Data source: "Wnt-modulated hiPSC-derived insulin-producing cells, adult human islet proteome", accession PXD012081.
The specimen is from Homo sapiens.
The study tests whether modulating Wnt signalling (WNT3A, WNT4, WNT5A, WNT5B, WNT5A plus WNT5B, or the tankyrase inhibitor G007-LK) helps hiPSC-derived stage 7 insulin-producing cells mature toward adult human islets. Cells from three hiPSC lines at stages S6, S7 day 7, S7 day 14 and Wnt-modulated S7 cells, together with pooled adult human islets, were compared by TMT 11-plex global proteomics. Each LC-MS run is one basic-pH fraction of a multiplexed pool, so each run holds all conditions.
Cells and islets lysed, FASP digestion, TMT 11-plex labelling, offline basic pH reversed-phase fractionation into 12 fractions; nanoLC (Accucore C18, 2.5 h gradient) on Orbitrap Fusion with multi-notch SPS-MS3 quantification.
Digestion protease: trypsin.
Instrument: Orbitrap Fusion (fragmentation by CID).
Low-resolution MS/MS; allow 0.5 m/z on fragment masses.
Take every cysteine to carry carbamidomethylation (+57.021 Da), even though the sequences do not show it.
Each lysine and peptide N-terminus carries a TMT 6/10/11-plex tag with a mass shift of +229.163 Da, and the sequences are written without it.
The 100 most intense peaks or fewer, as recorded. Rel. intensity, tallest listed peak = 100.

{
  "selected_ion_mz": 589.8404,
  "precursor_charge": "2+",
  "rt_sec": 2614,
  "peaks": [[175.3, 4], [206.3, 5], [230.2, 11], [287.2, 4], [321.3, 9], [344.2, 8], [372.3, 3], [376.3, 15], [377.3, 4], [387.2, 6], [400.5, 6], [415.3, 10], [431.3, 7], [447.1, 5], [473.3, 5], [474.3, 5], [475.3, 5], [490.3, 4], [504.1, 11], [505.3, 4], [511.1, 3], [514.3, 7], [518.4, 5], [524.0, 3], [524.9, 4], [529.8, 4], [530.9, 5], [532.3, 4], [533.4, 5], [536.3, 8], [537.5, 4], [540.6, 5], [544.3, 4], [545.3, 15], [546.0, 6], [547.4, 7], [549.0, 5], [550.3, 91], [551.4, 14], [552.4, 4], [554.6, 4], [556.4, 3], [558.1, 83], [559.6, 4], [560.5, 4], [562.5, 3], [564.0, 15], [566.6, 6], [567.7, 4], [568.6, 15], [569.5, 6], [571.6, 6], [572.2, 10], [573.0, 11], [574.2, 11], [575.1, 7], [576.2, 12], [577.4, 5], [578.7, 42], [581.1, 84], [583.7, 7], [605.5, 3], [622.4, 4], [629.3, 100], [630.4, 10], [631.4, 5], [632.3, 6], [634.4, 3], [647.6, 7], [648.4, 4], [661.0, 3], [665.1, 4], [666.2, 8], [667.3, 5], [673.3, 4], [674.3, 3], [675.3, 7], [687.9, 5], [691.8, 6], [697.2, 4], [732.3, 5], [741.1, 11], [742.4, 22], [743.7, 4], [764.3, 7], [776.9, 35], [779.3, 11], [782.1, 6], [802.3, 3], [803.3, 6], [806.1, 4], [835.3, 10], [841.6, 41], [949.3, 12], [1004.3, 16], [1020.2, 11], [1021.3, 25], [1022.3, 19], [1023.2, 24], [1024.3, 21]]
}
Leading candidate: NAVDLVYR
Estimated probability: 99%
Elemental formula: C50[13C]4H88N13[15N]O15 | Calculated monoisotopic mass: 1177.6658 Da | Neutral mass: 1177.666 Da | Stretches of unproven order: Y7-R8
Peak identities:
- y4, 550.3
- y6, 764.3
- y7, 835.3
- b1, 344.2
- b2, 415.3
- b3, 514.3
- b4, 629.3
- b5, 742.4
- b6, 841.6
- y2-NH3, 321.3
- a2, 387.2
- precursor-H2O++, 581.1
- y4 isotope, 551.4
- b4 isotope, 630.4